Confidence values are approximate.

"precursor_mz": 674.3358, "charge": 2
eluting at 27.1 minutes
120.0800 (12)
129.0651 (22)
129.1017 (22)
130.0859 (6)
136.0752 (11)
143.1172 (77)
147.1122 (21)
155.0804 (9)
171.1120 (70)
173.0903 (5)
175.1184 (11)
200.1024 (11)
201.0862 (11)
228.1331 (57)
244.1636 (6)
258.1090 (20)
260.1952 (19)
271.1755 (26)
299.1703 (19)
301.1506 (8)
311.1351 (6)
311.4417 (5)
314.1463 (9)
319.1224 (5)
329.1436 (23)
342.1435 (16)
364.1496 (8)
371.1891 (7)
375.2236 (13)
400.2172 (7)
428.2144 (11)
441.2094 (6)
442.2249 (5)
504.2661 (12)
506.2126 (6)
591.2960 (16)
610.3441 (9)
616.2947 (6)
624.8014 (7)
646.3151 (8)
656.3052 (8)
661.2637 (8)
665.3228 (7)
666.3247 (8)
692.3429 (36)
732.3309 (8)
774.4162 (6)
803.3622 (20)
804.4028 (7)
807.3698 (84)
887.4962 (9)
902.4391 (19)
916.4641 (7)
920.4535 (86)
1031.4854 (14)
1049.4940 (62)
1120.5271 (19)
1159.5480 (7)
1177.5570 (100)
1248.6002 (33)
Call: VAGAELDTSEDLK (almost certain, 99%)
Modified residues: none | Monoisotopic mass: 1346.6565 Da | Error: +0.4 ppm | Share of listed intensity explained: 81% | Bond coverage: 12 of 12 | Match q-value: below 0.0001 | Protein: Prion-like-(Q/N-rich)-domain-bearing protein (pqn-27, O02238) | Taxon: Caenorhabditis elegans
Assignments: 1177.5570 y11+; 920.4535 y8+; 807.3698 y7+; 143.1172 a2+; 171.1120 b2+; 1049.4940 y9+; 228.1331 b3+; 692.3429 y6+; 1248.6002 y12+; 271.1755 a4+; 329.1436 AGAE internal; 129.1017 y1-H2O+; 129.0651 AG internal; 147.1122 y1+; 258.1090 GAE internal; 1120.5271 y10+; 902.4391 y8-H2O+; 299.1703 b4+; 260.1952 y2+; 591.2960 y5+; 1031.4854 y9-H2O+; 375.2236 y3+; 504.2661 y4+; 200.1024 AGA internal; 428.2144 b5+; 201.0862 AE internal; 1159.5480 y11-H2O+; 400.2172 a5+; 371.1891 GAEL internal; 665.3228 parent-H2O++; 624.8014 y12++; 130.0859 y1-NH3+; 173.0903 AE-CO internal

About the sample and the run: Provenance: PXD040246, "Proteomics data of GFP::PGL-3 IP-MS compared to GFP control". This one is from Caenorhabditis elegans. Sample conditions: material: embryos; treatment: heat stress (26 °C); extract: GFP-Trap immunoprecipitation. Proteins were subjected to digestion with trypsin. How were the spectra acquired? On Orbitrap Exploris 480, using HCD.